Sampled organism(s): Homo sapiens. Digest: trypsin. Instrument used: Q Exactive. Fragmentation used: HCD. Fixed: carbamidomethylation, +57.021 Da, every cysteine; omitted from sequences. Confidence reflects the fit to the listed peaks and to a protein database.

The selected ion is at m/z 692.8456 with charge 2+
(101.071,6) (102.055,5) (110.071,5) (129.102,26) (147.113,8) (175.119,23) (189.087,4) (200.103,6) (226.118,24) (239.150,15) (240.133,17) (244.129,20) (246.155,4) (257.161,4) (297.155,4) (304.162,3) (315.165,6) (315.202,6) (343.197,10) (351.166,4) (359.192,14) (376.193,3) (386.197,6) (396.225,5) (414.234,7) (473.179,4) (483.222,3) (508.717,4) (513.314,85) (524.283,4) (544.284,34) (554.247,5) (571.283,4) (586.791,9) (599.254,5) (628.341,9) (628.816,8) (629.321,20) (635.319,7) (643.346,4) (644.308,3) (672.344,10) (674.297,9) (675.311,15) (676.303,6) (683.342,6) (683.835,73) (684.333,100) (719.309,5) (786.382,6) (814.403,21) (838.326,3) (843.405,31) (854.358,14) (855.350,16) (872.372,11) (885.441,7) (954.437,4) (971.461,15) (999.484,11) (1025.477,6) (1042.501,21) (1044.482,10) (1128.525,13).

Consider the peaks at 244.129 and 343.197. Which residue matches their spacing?
gap=99.068; residue=valine (V); residue mass=99.068

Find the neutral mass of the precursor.
It comes to 1383.677 Da, via (m/z − 1.00728) × 2.

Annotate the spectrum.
{"175.119": "y1 +R", "376.193": "y3 +SN", "544.284": "y5 +PA", "672.344": "y7 +GA", "786.382": "y8 +N", "843.405": "y9 +G", "971.461": "y10 +Q", "1042.501": "y11 +A", "571.283": "y12^2+ +V", "244.129": "b3 +GSV", "343.197": "b4 +V", "414.234": "b5 +A", "954.437": "y10-17", "1025.477": "y11-17", "226.118": "b3-18", "396.225": "b5-18", "524.283": "b6-18", "315.202": "a4", "684.333": "p-17^2+", "200.103": "internal AQ", "240.133": "internal APA", "297.155": "internal GAPA", "101.071": "imm Q"}

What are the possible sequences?
GSVVAQGNGAPASNR 0.90

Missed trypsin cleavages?
None present.